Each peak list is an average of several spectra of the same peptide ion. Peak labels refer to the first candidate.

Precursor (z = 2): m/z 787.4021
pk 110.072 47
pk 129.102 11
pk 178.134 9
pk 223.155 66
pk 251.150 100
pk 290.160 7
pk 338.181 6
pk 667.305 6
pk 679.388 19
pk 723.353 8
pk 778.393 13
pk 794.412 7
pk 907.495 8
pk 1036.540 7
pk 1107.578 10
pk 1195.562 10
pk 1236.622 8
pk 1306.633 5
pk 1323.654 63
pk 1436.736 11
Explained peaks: {"y5": 679.388, "y6": 794.412, "y7": 907.495, "y8": 1036.540, "y9": 1107.578, "y10": 1236.622, "y11": 1323.654, "y12": 1436.736, "b2": 251.150, "b3": 338.181, "b6": 667.305, "y1-H2O": 129.102, "y11-NH3": 1306.633, "a2": 223.155, "prec-H2O++": 778.393, "imm. H": 110.072}
Best hit: HLSEAEIDNYVRK
Chance of being right: 0.99
Modifications: none
Elemental formula: C68H108N20O23
Matched intensity: 92%
Source protein: 7-methyl-GTP pyrophosphatase (yceF, P0A729)
Order taken from the database: N9-K13

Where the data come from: Organism(s): Escherichia coli. Fragmented using HCD.